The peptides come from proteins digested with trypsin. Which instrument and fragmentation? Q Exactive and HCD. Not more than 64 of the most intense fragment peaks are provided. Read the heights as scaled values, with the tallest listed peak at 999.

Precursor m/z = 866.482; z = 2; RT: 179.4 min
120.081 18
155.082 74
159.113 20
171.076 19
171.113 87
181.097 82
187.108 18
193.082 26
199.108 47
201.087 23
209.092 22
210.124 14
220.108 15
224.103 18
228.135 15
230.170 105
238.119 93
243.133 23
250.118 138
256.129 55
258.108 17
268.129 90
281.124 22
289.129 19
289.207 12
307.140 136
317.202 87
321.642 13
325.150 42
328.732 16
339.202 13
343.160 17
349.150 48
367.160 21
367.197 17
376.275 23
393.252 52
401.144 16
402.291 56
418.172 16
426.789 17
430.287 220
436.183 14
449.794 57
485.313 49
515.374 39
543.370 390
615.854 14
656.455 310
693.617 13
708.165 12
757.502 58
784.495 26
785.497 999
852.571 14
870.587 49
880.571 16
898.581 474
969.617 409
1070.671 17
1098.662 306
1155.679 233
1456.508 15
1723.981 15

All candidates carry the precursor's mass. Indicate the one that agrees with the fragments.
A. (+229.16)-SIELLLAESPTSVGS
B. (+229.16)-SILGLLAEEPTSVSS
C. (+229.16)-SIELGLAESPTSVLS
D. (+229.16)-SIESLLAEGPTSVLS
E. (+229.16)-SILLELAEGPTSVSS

Select E ((+229.16)-SILLELAEGPTSVSS). Counting the matched b and y ions gives 6 for A, 5 for B, 2 for C, 2 for D and 10 for E.

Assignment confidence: firm
Labelled peaks: y2 (193.082) | b1 (317.202) | b2 (430.287) | b3 (543.370) | b4 (656.455) | b5 (785.497) | b6 (898.581) | b7 (969.617) | b8 (1098.662) | b9 (1155.679) | b6-H2O (880.571) | a1 (289.207) | a2 (402.291) | a3 (515.374) | a5 (757.502) | a6 (870.587) | a8 (1070.671) | int GP (155.082) | int SV-CO (159.113) | int PT-CO (171.113) | int PT-H2O (181.097) | int SV (187.108) | int PT (199.108) | int AE (201.087) | int GPT-H2O (238.119) | int LE (243.133) | int GPT (256.129) | int AEG (258.108) | int GPTS (343.160) | tag ion (230.170)